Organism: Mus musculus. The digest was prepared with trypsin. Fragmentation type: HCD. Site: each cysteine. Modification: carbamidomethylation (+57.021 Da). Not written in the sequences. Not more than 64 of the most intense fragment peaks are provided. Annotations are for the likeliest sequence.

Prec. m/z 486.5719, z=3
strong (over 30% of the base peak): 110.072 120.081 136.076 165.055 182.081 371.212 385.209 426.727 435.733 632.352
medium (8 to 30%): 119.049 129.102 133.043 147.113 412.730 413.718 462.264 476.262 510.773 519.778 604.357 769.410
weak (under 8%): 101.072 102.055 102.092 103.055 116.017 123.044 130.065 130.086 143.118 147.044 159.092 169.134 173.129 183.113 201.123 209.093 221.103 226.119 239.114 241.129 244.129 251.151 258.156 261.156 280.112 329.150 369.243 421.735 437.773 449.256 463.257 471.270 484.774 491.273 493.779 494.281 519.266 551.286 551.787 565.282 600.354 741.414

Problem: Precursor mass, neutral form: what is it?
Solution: It comes to 1456.694 Da, via (m/z − 1.00728) × 3.

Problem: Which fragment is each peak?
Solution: 182.081 is y1 +Y | 329.150 is y2 +F | 519.266 is b5 | 632.352 is b6 +L | 769.410 is b7 +H | 385.209 is b7²⁺ | 435.733 is b8²⁺ +T | 565.282 is b10²⁺ +VC | 426.727 is b8-H2O²⁺ | 476.262 is b9-H2O²⁺ | 491.273 is a5 | 604.357 is a6 | 741.414 is a7 | 173.129 is internal TV-CO | 183.113 is internal TV-H2O | 201.123 is internal TV | 221.103 is internal HT-H2O | 239.114 is internal HT | 251.151 is internal LH | 110.072 is H immonium | 120.081 is F immonium | 133.043 is C(cam) immonium | 136.076 is Y immonium

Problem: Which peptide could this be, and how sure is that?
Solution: SGRAFLHTVCFY (high)

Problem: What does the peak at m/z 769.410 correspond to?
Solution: The peak at m/z 769.410 is b7: the first 7 residues (SGRAFLH), charge 1+.